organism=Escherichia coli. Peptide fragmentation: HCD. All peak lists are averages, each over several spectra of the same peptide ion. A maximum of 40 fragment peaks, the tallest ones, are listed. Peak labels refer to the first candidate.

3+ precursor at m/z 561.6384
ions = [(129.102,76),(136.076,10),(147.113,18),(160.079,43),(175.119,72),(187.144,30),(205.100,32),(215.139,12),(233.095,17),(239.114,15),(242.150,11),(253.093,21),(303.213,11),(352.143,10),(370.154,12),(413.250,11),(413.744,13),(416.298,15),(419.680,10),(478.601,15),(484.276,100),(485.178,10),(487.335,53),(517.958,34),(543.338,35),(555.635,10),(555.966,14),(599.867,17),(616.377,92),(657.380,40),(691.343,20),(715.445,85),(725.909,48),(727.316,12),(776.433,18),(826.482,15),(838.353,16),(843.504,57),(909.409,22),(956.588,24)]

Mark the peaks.
175.119 -> y1 | 205.100 -> a2 | 233.095 -> b2 | 239.114 -> internal-TH | 242.150 -> internal-LQ | 253.093 -> internal-HD | 303.213 -> y2 | 352.143 -> b3-H2O | 370.154 -> b3 | 413.250 -> y7-H2O 2+ | 413.744 -> y7-NH3 2+ | 416.298 -> y3 | 484.276 -> y12 3+ | 485.178 -> b4 | 487.335 -> y4 | 517.958 -> y13 3+ | 555.635 -> precursor-H2O 3+ | 555.966 -> precursor-NH3 3+ | 599.867 -> y10 2+ | 616.377 -> y5 | 657.380 -> y11 2+ | 715.445 -> y6 | 725.909 -> y12 2+ | 727.316 -> b6 | 776.433 -> y13 2+ | 826.482 -> y7-NH3 | 843.504 -> y7 | 956.588 -> y8

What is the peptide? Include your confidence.
MTHDNKLQVEAIKR (99%)